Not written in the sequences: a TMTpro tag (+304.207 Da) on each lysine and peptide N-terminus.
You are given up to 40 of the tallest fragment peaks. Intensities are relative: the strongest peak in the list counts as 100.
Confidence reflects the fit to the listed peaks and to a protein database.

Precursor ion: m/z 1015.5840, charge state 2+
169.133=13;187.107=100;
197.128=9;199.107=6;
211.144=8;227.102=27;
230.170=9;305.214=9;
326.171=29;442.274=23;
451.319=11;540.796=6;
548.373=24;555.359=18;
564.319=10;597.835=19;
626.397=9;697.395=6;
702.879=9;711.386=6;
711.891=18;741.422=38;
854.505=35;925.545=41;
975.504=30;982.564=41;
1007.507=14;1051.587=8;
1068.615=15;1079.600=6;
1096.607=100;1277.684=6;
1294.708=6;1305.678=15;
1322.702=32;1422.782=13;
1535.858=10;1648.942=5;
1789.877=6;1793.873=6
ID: HIADLAGNPEVILPVPA
ID confidence: very strong
Could also be: none in contention
Modified residues: only the fixed ones
Formula: C87[13C]7H153N21[15N]2O26
Calculated mass: 2029.1533 Da
Precursor mass error: +0.1 ppm
Matched intensity: 74%
Bonds covered: 11 of 16
Precursor neutral mass: 2029.153 Da
Order not fixed by the main ion series: P9-E10, I12-V15, P16-A17
Assigned peaks: 169.13 [internal PV-CO]; 187.11 [y2]; 197.13 [internal PV]; 199.11 [internal PE-CO]; 211.14 [internal LP]; 227.10 [internal PE]; 305.21 [intact tag]; 326.17 [internal PEV]; 442.27 [b1]; 555.36 [b2]; 626.40 [b3]; 702.88 [b11-NH3++]; 711.39 [b11++]; 741.42 [b4]; 854.51 [b5]; 925.55 [b6]; 982.56 [b7]; 1068.62 [a8]; 1096.61 [b8]; 1294.71 [a10]; 1305.68 [b10-NH3]; 1322.70 [b10]

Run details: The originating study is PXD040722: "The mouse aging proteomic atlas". Sample species: Mus musculus. Conditions of this sample: strain: C57BL/6J; genotype: wild type; mixed in run: ages 6, 15, 24 and 30 months. The digesting enzyme was trypsin. Acquisition was done on Orbitrap Fusion Lumos.